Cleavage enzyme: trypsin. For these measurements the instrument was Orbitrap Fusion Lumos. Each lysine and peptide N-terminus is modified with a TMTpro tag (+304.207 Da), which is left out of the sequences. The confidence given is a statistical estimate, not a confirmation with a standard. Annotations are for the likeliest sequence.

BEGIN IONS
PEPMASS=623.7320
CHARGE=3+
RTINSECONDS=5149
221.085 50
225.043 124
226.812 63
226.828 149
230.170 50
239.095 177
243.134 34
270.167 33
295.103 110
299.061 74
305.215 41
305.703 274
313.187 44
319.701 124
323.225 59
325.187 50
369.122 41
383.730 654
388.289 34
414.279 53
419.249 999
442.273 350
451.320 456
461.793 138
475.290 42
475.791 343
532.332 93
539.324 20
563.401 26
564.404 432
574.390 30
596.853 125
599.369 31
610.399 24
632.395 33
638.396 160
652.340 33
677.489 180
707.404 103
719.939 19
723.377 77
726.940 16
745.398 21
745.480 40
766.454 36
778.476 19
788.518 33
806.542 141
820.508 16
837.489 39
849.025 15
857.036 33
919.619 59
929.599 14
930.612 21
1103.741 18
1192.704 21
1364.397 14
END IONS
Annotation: y(1) = 451.32, y(2) = 564.40, y(3) = 677.49, y(5) = 919.62, y(7) = 1103.74, b(1) = 442.27, b(2) = 539.32, b(2)++ = 270.17, b(3) = 638.40, b(3)++ = 319.70, b(4) = 766.45, b(4)++ = 383.73, b(5) = 837.49, b(5)++ = 419.25, b(6)++ = 475.79, b(7)++ = 532.33, b(8) = 1192.70, b(8)++ = 596.85, y(4)-H2O = 788.52, a(1) = 414.28, a(3) = 610.40, internal-LE = 243.13, internal-QAL = 313.19, internal-PVQ = 325.19, whole tag = 305.22
Assignment: HPVQALLEIIK (secure, 99%)
Modifications: only the fixed ones; Molecular formula: C75[13C]14H151N17[15N]4O21; Calculated monoisotopic mass: 1868.1744 Da; Precursor error: -0.1 ppm